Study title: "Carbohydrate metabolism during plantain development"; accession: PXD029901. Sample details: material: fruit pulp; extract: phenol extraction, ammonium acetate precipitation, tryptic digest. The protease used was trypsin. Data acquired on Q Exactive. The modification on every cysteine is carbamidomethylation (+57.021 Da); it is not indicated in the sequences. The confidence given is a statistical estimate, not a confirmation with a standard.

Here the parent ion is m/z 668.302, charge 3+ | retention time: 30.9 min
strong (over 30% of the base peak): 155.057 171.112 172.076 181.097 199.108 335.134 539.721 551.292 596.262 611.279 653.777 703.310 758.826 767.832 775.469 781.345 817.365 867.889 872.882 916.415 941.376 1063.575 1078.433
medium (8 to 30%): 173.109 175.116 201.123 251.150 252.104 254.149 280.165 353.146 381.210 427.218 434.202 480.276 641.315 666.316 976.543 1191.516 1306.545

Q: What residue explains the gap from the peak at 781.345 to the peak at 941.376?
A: Peak-to-peak difference 160.031; matches cysteine (C) with carbamidomethylation, residue mass 160.031.

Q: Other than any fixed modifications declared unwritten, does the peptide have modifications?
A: No, there is none to report.

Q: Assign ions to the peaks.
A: int. PT-CO (171.11) | y1 (175.12) | int. PT-H2O (181.10) | int. PT (199.11) | int. TV (201.12) | int. LH (251.15) | b4-NH3 (353.15) | int. PTVE (427.22) | y9²⁺ (539.72) | y5 (551.29) | y10²⁺ (596.26) | y16³⁺ (611.28) | int. PTVEVD (641.32) | y11²⁺ (653.78) | y6 (666.32) | y12²⁺ (703.31) | y13-H2O²⁺ (758.83) | y13²⁺ (767.83) | y7 (781.35) | y14²⁺ (817.37) | y15²⁺ (867.89) | y16²⁺ (916.42) | y8 (941.38) | y9 (1078.43) | y10 (1191.52) | y11 (1306.55)

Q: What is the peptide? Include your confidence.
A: GNPTVEVDLHCDDGTFAR (prob. 99%)